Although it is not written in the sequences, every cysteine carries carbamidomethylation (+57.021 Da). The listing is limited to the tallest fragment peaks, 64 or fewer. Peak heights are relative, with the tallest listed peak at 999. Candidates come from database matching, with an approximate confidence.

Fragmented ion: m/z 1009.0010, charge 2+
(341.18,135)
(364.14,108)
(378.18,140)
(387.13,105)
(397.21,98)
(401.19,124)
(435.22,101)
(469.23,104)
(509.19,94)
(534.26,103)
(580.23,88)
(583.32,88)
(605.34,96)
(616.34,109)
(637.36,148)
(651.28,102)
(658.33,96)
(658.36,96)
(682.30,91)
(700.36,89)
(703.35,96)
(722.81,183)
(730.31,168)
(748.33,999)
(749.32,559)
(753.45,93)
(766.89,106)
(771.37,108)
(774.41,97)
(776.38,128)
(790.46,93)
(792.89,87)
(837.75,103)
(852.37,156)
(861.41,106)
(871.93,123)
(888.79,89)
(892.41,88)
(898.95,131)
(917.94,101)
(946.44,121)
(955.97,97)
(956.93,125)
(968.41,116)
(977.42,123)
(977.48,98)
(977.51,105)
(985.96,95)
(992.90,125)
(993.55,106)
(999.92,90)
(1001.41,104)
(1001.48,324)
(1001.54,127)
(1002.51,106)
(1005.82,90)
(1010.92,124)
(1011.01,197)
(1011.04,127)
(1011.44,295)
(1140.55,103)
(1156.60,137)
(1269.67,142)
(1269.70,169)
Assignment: VSTHVIENIYLPAAQTM[Oxidation]N, probability 0.80; alternatively something else, probability 0.20
What each peak is:
(341.18,135) (?)
(364.14,108) (?)
(378.18,140) (?)
(387.13,105) (?)
(397.21,98) (?)
(401.19,124) (?)
(435.22,101) (?)
(469.23,104) (?)
(509.19,94) (?)
(534.26,103) (?)
(580.23,88) (y5)
(583.32,88) (?)
(605.34,96) (?)
(616.34,109) (?)
(637.36,148) (b6)
(651.28,102) (y6)
(658.33,96) (?)
(658.36,96) (?)
(682.30,91) (?)
(700.36,89) (?)
(703.35,96) (?)
(722.81,183) (?)
(730.31,168) (y7-H2O)
(748.33,999) (y7)
(749.32,559) (?)
(753.45,93) (?)
(766.89,106) (?)
(771.37,108) (?)
(774.41,97) (?)
(776.38,128) (?)
(790.46,93) (?)
(792.89,87) (?)
(837.75,103) (?)
(852.37,156) (?)
(861.41,106) (y8)
(871.93,123) (?)
(888.79,89) (?)
(892.41,88) (?)
(898.95,131) (?)
(917.94,101) (?)
(946.44,121) (?)
(955.97,97) (?)
(956.93,125) (?)
(968.41,116) (?)
(977.42,123) (?)
(977.48,98) (?)
(977.51,105) (?)
(985.96,95) (?)
(992.90,125) (?)
(993.55,106) (b9)
(999.92,90) (?)
(1001.41,104) (?)
(1001.48,324) (?)
(1001.54,127) (?)
(1002.51,106) (?)
(1005.82,90) (?)
(1010.92,124) (?)
(1011.01,197) (?)
(1011.04,127) (?)
(1011.44,295) (?)
(1140.55,103) (?)
(1156.60,137) (b10)
(1269.67,142) (b11)
(1269.70,169) (?)

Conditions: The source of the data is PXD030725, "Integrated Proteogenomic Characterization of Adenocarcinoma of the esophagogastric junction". The origin of the sample is Homo sapiens. Sample details: material: esophagogastric junction tissue. The protein sample was treated with trypsin for digestion. Mass spectrometer: autoflex.